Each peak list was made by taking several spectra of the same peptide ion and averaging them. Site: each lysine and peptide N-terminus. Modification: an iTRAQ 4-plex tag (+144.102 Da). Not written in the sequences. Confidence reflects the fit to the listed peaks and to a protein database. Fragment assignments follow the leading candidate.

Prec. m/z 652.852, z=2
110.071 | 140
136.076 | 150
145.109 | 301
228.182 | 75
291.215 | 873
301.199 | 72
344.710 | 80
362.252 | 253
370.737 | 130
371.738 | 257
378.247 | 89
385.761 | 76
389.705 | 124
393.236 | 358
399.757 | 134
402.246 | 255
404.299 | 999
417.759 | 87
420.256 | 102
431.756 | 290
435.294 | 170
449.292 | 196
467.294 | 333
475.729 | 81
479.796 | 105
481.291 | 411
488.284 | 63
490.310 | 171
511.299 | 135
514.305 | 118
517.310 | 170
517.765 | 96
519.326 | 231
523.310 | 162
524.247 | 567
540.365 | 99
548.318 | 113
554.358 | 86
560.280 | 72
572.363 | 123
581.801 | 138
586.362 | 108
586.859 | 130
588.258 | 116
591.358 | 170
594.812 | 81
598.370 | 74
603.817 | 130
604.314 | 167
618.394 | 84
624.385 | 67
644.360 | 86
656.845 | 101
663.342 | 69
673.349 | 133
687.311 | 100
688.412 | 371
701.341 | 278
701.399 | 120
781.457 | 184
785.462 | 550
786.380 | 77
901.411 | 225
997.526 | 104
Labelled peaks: 136.08 = Y immonium, 145.11 = intact tag, 291.22 = y(1)+, 404.30 = y(2)+, 519.33 = y(3)+, 524.25 = b(3)+, 618.39 = y(4)+, 687.31 = b(4)+, 781.46 = y(5)+, 786.38 = b(5)+, 901.41 = b(6)+, 997.53 = y(7)+
Ranking:
1. YTDYVDLK (very strong, 99%)
Calculated monoisotopic mass: 1303.6904 Da
Cleavages seen: 6 of 7
Order not fixed by the main ion series: T2-D3

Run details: Sample source (organism): Plasmodium falciparum. Peptides were fragmented with HCD.